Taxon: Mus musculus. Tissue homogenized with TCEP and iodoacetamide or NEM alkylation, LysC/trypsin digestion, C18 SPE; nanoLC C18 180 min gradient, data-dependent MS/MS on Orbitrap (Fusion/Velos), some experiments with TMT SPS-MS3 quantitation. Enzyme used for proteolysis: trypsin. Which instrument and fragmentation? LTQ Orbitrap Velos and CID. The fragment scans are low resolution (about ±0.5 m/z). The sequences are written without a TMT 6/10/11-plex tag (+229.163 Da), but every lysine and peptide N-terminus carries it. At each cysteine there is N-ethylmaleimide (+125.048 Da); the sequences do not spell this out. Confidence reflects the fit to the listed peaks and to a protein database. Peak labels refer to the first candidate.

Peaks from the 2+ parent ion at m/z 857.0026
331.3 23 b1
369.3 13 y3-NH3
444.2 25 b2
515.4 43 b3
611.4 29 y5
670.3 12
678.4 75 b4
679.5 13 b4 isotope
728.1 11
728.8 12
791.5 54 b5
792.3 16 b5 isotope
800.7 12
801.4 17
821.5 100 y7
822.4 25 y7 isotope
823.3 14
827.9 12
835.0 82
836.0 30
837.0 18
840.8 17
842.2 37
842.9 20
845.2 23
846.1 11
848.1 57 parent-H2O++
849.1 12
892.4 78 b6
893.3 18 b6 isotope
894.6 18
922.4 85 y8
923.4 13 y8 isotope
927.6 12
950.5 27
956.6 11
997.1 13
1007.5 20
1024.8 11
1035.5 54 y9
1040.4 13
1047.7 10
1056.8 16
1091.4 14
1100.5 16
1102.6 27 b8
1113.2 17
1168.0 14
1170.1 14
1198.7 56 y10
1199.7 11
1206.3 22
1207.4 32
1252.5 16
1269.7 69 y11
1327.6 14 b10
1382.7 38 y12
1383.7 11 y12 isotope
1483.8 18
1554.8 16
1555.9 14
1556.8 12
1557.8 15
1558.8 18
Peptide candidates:
1. TIAYLTPLPQPNR (0.99)
PTMs: only the fixed ones; Elemental formula: C76[13C]4H130N19[15N]O21; Calculated mass: 1711.9824 Da; Precursor mass error: +4.8 ppm; Matched intensity: 56%; Protein: Microsomal glutathione S-transferase 1 (Mgst1, Q91VS7); Position in protein: 118-130; Protein's organism: Mus musculus; Precursor neutral mass: 1711.991 Da; Order not fixed by the main ion series: P7-L8, P9-Q10, P11-R13